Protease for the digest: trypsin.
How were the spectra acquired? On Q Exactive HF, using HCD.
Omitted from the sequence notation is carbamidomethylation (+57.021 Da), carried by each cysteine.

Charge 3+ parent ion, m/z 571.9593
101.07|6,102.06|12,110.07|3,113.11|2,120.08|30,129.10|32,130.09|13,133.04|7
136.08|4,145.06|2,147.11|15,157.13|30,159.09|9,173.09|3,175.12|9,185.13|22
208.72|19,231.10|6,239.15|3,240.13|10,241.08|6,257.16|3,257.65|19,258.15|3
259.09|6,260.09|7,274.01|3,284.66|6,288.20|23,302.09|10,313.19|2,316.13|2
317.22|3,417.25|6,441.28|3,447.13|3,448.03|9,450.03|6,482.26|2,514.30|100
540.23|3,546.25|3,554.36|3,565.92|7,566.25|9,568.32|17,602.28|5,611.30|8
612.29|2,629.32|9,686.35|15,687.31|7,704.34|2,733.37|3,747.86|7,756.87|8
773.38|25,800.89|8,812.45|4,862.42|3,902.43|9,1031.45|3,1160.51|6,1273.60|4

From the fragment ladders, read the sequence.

A precursor at m/z 571.9593 with charge 3+ means a neutral mass of 1712.856 Da.

Starting from water plus a proton (19.018), the y series reads from the C-terminus:
y1 175.12: +156.10 = R
y2 288.20: +113.08 = L/I
y3 417.25: +129.05 = E
y4 514.30: +97.05 = P
y5 629.32: +115.02 = D
y6 686.35: +57.03 = G
y7 773.38: +87.03 = S
y8 902.43: +129.05 = E
y10 1160.51: +258.08 = possibly E + E
y11 1273.60: +113.09 = L/I
From the final y ion to the whole peptide (MH+): 440.26 = a gap that this step does not resolve

b ions, from the N-terminus, starting at a proton (1.007):
b2 185.13: +184.12 = maybe A + L/I; order not shown
b3 313.19: +128.06 = Q
b4 441.28: +128.09 = K
b5 554.36: +113.08 = L/I
b7 812.45: +258.09 = possibly E + E

That gives <gap 184.12>QKL<gap 258.09>ESGDPELR; these steps do not settle the rest. Read L as L or I.

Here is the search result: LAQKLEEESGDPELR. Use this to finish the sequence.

184.12: LA, 184.121 by calculation
258.09: EE, 258.085 by calculation
Whole peptide: calculated 1712.858 Da, measured 1712.856.

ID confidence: 0.99
Peak labels: Q immonium at 101.07, E immonium at 102.06, internal SG at 145.06, a2+ at 157.13, y1+ at 175.12, b2+ at 185.13, internal EE-CO at 231.10, internal EE-H2O at 241.08, internal QK at 257.16, y4++ at 257.65, internal EE at 259.09, internal SGD at 260.09, y2+ at 288.20, b3+ at 313.19, y3+ at 417.25, b4+ at 441.28, y4+ at 514.30, b5+ at 554.36, y5-NH3+ at 612.29, y5+ at 629.32, y6+ at 686.35, y13-NH3++ at 756.87, y7+ at 773.38, y14++ at 800.89, b7+ at 812.45, y8+ at 902.43, y10+ at 1160.51, y11+ at 1273.60